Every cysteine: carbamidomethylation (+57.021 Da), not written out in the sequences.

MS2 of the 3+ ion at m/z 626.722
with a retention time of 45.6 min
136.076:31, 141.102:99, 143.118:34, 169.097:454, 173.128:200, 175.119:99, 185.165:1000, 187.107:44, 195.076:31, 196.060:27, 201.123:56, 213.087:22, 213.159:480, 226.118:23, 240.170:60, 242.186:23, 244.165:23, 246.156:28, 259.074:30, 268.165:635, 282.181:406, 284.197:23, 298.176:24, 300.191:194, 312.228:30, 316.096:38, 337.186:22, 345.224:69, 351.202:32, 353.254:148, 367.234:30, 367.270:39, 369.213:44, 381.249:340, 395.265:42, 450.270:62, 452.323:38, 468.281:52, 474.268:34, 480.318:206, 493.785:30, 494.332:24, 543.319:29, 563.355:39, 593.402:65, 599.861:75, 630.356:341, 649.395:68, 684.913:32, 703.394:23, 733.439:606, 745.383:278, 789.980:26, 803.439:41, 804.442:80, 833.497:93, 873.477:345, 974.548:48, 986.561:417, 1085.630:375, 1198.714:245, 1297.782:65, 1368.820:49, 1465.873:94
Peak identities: 175.119 (y1), 246.156 (y2), 345.224 (y3), 474.268 (y4), 630.356 (y6), 745.383 (y7), 873.477 (y8), 986.561 (y9), 493.785 (y9^2), 1085.630 (y10), 543.319 (y10^2), 1198.714 (y11), 599.861 (y11^2), 1297.782 (y12), 649.395 (y12^2), 1368.820 (y13), 684.913 (y13^2), 1465.873 (y14), 733.439 (y14^2), 789.980 (y15^2), 833.497 (y16^2), 213.159 (b2), 300.191 (b3), 282.181 (b3-H2O), 395.265 (b4-H2O), 563.355 (b6-H2O), 185.165 (a2), 141.102 (internal PA-CO), 169.097 (internal PA), 173.128 (internal SI-CO), 187.107 (internal VS), 201.123 (internal SI), 242.186 (internal LK), 268.165 (internal PAV), 284.197 (internal AVI), 298.176 (internal SIP), 312.228 (internal VIV), 369.213 (internal SIPA), 381.249 (internal IPAV), 480.318 (internal PAVIV), 593.402 (internal PAVIVL)
Likeliest peptide: IVSIPAVIVLKDGVEVAR
ID confidence: confident
Theoretical neutral mass: 1877.1350 Da
Share of listed intensity explained: 89%
Precursor neutral mass: 1877.144 Da
Order not fixed by the main ion series: I1-V2, G13-V14

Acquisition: Sample organism: Roseburia intestinalis L1-82. Conditions of this sample: strain: L1-82; genome: PRJNA30005; medium: YCFA with 0.5% glucose; time: mid-exponential phase. The peptides come from proteins digested with trypsin. Instrument and fragmentation method: Q Exactive, HCD.